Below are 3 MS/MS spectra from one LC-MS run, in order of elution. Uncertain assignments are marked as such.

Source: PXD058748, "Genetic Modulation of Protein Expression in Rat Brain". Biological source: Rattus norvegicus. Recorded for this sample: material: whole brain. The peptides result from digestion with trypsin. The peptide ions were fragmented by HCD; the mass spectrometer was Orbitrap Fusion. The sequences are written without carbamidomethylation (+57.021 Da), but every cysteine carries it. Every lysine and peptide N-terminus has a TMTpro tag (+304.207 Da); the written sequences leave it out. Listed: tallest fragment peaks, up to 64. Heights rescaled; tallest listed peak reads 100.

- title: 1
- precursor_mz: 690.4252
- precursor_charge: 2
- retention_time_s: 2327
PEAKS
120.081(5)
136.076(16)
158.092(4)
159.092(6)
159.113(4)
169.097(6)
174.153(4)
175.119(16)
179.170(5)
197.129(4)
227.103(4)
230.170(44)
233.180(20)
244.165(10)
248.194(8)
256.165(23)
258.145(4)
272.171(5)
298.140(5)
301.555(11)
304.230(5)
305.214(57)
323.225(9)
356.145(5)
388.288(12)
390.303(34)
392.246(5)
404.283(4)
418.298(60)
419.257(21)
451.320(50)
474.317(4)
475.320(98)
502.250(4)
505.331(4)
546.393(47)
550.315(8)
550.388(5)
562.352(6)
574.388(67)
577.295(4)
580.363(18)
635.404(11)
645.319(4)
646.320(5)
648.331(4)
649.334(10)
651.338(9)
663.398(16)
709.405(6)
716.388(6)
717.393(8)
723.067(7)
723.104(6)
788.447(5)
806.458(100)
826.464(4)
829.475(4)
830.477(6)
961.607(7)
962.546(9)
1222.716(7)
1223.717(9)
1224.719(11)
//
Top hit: LGVPEEK, probability 90%
Calculated mass: 1378.8317 Da; Error: +3.0 ppm; Intensity explained: 58%; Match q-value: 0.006; Order not shown by the fragments: none
Peak annotations:
mz,ion
197.129,int. VP
227.103,int. PE
305.214,whole tag
356.145,int. PEE
390.303,a1+
418.298,b1+
451.320,y1+
475.320,b2+
546.393,a3+
562.352,y2-H2O+
574.388,b3+
580.363,y2+
709.405,y3+
788.447,y4-H2O+
806.458,y4+
962.546,y6+

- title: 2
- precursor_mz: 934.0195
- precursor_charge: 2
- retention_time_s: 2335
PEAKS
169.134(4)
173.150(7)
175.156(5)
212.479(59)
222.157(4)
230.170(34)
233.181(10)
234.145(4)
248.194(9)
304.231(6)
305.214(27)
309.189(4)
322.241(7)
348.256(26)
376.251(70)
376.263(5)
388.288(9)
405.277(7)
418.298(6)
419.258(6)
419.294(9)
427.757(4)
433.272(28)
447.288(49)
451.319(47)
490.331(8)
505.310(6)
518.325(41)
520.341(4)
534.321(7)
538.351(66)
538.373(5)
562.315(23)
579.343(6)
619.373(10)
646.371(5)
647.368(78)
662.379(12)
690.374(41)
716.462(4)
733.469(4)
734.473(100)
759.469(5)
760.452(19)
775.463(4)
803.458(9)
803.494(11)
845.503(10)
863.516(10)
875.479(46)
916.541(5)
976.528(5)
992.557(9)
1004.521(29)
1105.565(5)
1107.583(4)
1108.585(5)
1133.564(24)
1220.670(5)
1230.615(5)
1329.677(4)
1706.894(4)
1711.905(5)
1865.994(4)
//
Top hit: AAARGGFGHEASK, probability 35%
Peak annotations:
mz,ion
305.214,whole tag
348.256,a1+
376.251,b1+
419.294,a2+
447.288,b2+
451.319,y1+
490.331,a3+
518.325,b3+
520.341,y2-H2O+
538.351,y2+
992.557,b8+

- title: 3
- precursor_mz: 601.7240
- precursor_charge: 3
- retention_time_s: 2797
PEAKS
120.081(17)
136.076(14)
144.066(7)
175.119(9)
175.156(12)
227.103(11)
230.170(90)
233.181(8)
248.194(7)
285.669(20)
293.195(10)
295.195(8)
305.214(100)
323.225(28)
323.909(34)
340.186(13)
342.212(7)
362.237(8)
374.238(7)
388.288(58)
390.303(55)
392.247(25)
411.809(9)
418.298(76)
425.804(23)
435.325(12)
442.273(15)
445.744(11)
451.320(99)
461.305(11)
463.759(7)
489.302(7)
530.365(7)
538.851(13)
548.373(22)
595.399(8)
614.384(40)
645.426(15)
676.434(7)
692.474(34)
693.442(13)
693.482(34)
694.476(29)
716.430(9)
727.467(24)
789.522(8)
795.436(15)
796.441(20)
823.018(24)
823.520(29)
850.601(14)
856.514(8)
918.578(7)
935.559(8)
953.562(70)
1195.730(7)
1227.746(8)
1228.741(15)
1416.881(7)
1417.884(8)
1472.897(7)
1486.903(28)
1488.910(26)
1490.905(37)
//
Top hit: IKPELYK, probability 95%
Calculated mass: 1802.1487 Da; Error: +0.8 ppm; Intensity explained: 41%; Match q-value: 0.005; Order not shown by the fragments: none
Peak annotations:
mz,ion
136.076,imm. Y
305.214,whole tag
340.186,int. PEL
390.303,a1+
418.298,b1+
425.804,b2++
451.320,y1+
538.851,b4++
595.399,b5++
614.384,y2+
693.442,y6++
727.467,y3+
850.601,b2+
856.514,y4+
935.559,y5-H2O+
953.562,y5+